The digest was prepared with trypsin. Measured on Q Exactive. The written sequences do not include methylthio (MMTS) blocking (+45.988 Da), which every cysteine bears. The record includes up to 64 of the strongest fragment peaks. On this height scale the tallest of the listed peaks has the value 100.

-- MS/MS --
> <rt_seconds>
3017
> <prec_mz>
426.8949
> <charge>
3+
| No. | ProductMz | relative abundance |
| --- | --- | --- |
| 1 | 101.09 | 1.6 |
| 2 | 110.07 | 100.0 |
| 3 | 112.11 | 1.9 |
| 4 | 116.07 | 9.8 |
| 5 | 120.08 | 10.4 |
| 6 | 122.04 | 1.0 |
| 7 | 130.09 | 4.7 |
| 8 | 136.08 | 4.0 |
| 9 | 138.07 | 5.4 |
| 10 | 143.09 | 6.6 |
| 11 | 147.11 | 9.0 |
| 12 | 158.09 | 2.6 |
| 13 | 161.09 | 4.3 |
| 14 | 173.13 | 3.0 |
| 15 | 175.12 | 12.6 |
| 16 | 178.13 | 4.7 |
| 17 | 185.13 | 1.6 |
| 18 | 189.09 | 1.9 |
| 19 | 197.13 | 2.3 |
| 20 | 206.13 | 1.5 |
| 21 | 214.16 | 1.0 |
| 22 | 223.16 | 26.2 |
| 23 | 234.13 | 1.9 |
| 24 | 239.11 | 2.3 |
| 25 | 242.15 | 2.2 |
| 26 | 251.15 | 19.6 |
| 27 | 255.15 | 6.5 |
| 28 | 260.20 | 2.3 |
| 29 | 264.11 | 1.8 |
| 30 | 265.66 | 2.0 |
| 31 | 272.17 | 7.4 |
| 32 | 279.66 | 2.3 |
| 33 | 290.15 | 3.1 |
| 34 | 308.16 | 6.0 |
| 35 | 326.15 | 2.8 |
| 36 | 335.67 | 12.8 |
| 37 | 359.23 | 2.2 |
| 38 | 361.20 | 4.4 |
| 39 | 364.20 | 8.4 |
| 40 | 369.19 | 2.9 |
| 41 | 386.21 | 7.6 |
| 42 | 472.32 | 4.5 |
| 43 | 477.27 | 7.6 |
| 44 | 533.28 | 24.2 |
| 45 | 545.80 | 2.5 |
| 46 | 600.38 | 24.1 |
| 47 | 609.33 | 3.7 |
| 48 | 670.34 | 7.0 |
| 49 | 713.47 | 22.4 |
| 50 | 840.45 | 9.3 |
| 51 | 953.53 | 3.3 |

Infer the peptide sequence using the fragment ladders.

The neutral mass is 1277.663 Da for the 3+ precursor at m/z 426.8949.

y ladder from the C-terminus, baseline water + proton = 19.018:
y1 175.12: +156.10 = R
y2 272.17: +97.05 = P
y3 386.21: +114.04 = N
y4 533.28: +147.07 = F
y5 670.34: +137.06 = H
y7 840.45: +170.11 = a gap that may be A + V, or G + L/I (this step gives no order)
y8 953.53: +113.08 = L/I
Delta (MH+ - last y): 325.14 = a gap that this step does not resolve

b ions: N-terminus first, starting mass one proton (1.007):
b2 189.09: +188.08 = a gap that may be S + T (this step gives no order)
b3 326.15: +137.06 = H
b 609.33: +283.18 = a gap that this step does not resolve

Partial sequence: <gap 188.08>HL<gap 170.11>HFNPR. L is written for L/I.

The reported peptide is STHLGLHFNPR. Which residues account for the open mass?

ST accounts for the 188.08 gap (calc. 188.080).
GL accounts for the 170.11 gap (calc. 170.106).
Total: 1277.663 Da calculated, 1277.663 Da from the precursor.

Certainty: secure
Ion assignments: 110.07 (immonium H) | 120.08 (immonium F) | 158.09 (y1-NH3) | 161.09 (a2) | 175.12 (y1) | 189.09 (b2) | 223.16 (int HL-CO) | 239.11 (int TH) | 251.15 (int HL) | 255.15 (y2-NH3) | 272.17 (y2) | 326.15 (b3) | 335.67 (y5(2+)) | 364.20 (y9(3+)) | 369.19 (y3-NH3) | 386.21 (y3) | 477.27 (y8(2+)) | 533.28 (y4) | 545.80 (y9(2+)) | 609.33 (b6) | 670.34 (y5) | 840.45 (y7) | 953.53 (y8)